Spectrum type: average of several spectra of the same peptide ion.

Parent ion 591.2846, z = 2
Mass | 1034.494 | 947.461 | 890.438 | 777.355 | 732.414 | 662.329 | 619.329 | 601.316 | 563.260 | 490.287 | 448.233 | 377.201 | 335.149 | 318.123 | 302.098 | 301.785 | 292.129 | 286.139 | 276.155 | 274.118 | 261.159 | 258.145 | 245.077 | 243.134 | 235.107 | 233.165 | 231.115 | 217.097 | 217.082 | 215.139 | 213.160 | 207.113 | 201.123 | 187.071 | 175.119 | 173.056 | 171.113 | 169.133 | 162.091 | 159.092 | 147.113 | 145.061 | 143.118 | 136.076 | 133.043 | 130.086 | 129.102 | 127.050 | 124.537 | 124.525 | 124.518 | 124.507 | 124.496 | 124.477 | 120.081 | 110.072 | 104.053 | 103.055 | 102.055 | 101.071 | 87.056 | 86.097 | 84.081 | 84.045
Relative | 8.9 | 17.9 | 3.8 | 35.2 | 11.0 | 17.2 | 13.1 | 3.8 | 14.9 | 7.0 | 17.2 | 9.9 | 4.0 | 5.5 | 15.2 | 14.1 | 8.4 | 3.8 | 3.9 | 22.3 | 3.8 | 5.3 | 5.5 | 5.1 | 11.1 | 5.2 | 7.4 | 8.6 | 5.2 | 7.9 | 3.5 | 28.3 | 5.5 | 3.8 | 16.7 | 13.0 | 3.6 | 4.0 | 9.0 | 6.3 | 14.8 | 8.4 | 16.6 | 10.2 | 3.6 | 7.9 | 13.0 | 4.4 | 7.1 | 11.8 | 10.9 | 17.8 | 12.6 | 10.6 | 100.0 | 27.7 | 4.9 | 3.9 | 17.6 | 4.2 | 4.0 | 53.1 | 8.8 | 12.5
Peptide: FSGIDVDIC(+57.02)R
Confidence in the match: 0.99
Modified residues: carbamidomethylation on C9
Elemental formula: C50H80N14O17S
Explained intensity: 54%
Bond coverage: 9 of 9
Source protein: Putative amino-acid ABC transporter-binding protein YhdW (yhdW, P45766)
Residues: 57-66
Assignments: immonium L/I at 86.097; immonium F at 120.081; SG-H2O internal at 127.050; immonium C(cam) at 133.043; GI-CO internal at 143.118; SG internal at 145.061; GI internal at 171.113; y1 at 175.119; a2 at 207.113; b2-H2O at 217.097; b2 at 235.107; SGI internal at 258.145; b3-H2O at 274.118; GID internal at 286.139; b3 at 292.129; y2-NH3 at 318.123; y2 at 335.149; y3 at 448.233; y4 at 563.260; y5 at 662.329; y6 at 777.355; y7 at 890.438; y8 at 947.461; y9 at 1034.494

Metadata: Biological source: Escherichia coli. Fragment ions were generated by HCD.